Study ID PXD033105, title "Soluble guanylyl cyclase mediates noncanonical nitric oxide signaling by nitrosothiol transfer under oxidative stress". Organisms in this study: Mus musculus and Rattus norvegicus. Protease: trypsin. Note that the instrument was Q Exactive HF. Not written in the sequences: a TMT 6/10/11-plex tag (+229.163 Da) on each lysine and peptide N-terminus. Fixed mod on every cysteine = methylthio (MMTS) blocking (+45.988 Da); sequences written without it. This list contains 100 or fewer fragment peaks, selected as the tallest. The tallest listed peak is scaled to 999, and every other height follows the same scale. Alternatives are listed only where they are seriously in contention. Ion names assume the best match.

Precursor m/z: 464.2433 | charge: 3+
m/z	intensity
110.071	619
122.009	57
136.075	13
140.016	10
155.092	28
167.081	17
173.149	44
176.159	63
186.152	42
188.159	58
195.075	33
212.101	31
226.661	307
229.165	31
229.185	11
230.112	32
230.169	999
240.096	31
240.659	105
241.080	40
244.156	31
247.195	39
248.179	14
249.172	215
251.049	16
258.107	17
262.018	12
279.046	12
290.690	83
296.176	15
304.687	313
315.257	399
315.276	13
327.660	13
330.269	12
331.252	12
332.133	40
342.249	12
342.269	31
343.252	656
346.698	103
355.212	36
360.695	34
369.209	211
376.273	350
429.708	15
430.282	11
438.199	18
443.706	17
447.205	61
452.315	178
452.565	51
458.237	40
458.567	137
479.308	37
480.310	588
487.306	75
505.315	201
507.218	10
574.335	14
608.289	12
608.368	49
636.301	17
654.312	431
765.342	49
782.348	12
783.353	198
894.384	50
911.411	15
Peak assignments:
- 376.273: y1
- 505.315: y2
- 654.312: y3
- 327.660: y3(2+)
- 783.353: y4
- 911.411: y5
- 343.252: b1
- 480.310: b2
- 240.659: b2(2+)
- 608.368: b3
- 304.687: b3(2+)
- 369.209: b4(2+)
- 443.706: b5(2+)
- 487.306: y2-18
- 244.156: y2-18(2+)
- 636.301: y3-18
- 765.342: y4-18
- 894.384: y5-17
- 447.205: y5-18(2+)
- 296.176: b3-17(2+)
- 360.695: b4-17(2+)
- 315.257: a1
- 452.315: a2
- 458.237: precursor-18(3+)
- 458.567: precursor-17(3+)
- 230.112: internal QE-28
- 240.096: internal QE-18
- 251.049: internal EC-28
- 258.107: internal QE
- 279.046: internal EC
- 110.071: immonium H
- 230.169: tag ion
Assignment: LHQECEK [firm, 99%]
Molecular formula: C53[13C]8H101N13[15N]2O17S2
Calculated monoisotopic mass: 1389.7150 Da
Precursor mass error: -5.0 ppm
Cleavages seen: 6 of 6
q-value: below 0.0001
Observed mass: 1389.708 Da
Order not shown by the fragments: none